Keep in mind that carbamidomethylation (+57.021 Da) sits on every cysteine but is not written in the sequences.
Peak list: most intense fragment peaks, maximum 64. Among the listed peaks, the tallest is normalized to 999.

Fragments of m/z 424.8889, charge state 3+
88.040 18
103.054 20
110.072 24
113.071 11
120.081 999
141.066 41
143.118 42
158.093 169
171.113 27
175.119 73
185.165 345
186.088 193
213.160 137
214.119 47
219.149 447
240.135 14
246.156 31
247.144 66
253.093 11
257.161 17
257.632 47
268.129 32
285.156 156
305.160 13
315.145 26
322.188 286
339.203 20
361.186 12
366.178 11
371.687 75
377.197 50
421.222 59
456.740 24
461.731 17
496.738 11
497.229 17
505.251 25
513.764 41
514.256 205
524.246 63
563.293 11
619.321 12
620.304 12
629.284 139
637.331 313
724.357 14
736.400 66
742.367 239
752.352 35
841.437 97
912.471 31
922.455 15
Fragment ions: y1 +R at 175.119; y2 +A at 246.156; y3 +M at 377.197; y4 +H at 514.256; y4++ at 257.632; y5 +D at 629.284; y5++ at 315.145; y6 +L at 742.367; y6++ at 371.687; y7 +V at 841.437; y7++ at 421.222; y8 +A at 912.471; y8++ at 456.740; y9++ +N at 513.764; y10++ +V at 563.293; b2 +FV at 247.144; b3 +N at 361.186; y1-NH3 at 158.093; y4-NH3 at 497.229; y6-H2O at 724.357; b9-H2O++ at 505.251; a2 at 219.149; internal AV-CO at 143.118; internal AV at 171.113; internal VL-CO at 185.165; internal NA at 186.088; internal VL at 213.160; internal VN at 214.119; internal DH at 253.093; internal VNA at 285.156; internal LDH at 366.178; imm D at 88.040; imm H at 110.072; imm F at 120.081
Putative IDs: {"FVNAVLDHMAR": 0.99}
Modified residues: none
Calculated mass: 1271.6445 Da
Share of listed intensity explained: 80%
Cleavages seen: 10 of 10
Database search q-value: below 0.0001

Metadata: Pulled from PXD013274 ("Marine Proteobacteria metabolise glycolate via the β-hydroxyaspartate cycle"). The sample derives from Paracoccus denitrificans PD1222. Sample conditions: strain: PD1222; material: cells; time: mid-exponential phase; extract: SDS lysate, tryptic peptides (SP3). The peptides come from proteins digested with trypsin. Instrument | Q Exactive.